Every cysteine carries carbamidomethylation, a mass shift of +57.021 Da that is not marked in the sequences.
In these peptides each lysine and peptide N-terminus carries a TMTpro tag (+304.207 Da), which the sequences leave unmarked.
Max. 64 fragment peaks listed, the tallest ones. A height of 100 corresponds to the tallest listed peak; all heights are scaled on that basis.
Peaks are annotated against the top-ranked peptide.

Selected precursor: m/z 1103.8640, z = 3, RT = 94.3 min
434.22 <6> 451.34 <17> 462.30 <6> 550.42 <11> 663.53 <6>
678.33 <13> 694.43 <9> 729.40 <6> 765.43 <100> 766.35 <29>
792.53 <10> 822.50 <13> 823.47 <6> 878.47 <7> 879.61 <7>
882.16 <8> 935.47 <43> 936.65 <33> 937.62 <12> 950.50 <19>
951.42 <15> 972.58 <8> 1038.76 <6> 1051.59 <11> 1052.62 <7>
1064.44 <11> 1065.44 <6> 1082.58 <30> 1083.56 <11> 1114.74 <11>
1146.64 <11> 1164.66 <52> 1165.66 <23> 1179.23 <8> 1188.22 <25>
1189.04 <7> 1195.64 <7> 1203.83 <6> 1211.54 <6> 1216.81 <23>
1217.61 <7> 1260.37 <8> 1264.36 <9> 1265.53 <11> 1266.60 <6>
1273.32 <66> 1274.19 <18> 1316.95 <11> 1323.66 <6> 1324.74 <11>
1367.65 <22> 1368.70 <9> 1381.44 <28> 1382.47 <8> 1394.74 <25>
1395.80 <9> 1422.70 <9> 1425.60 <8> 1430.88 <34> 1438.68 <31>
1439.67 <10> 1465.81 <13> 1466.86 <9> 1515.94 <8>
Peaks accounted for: 462.30 is y4, 678.33 is y6 +TD, 765.43 is y7 +S, 878.47 is y8 +L, 935.47 is y9 +G, 1082.58 is y10 +F, 1195.64 is y11 +I, 1425.60 is y13 +DD, 1438.68 is y27 2+, 434.22 is b1 +E, 694.43 is b3 +FL, 822.50 is b4 +Q, 879.61 is b5 +G, 950.50 is b6 +A, 1051.59 is b7 +T, 1164.66 is b8 +I, 1394.74 is b10 +TE, 1465.81 is b11 +A, 1114.74 is b18 2+, 1188.22 is b19 2+ +F, 1216.81 is b20 2+ +G, 1273.32 is b21 2+ +L, 1316.95 is b22 2+ +S, 1367.65 is b23 2+ +T, 1146.64 is b8-H2O, 1179.23 is b19-H2O 2+, 1515.94 is b26-H2O 2+, 1064.44 is y20-H2O 2+ or y10-H2O, 766.35 is y7 M+1, 823.47 is b4 M+1, 936.65 is y9 M+1, 1052.62 is b7 M+1, 1083.56 is y10 M+1, 1165.66 is b8 M+1, 1395.80 is b10 M+1, 1466.86 is b11 M+1
Candidates: {"EFLQGATITEACDGSDDIFGLSTDSLSR": "confident, 99%"}
Modifications: only the fixed ones
Chemical formula: C134[13C]7H222N34[15N]2O53S
Error: +0.7 ppm
Matched intensity: 71%
Backbone bonds with an ion: 18 of 27
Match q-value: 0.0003
Source protein: Rab-3A-interacting protein (RAB3IP, Q96QF0)
Species: Homo sapiens
Residues whose order the peaks leave open: F2-L3, T9-E10, C12-S15, S25-R28

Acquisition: Taxon: Homo sapiens. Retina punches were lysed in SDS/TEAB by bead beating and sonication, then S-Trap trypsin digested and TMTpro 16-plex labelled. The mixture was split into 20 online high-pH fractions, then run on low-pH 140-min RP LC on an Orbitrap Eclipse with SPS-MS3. Sample details: material: retina (macular punch inferior to fovea); mixed in multiplex: post-mortem interval 12 h and 18 h, 7 donors; fraction: high pH fraction 23% acetonitrile. Protease for the digest: trypsin. Tandem mass spectra were obtained on Orbitrap Eclipse by means of CID fragmentation. Fragment tolerance: 0.5 m/z.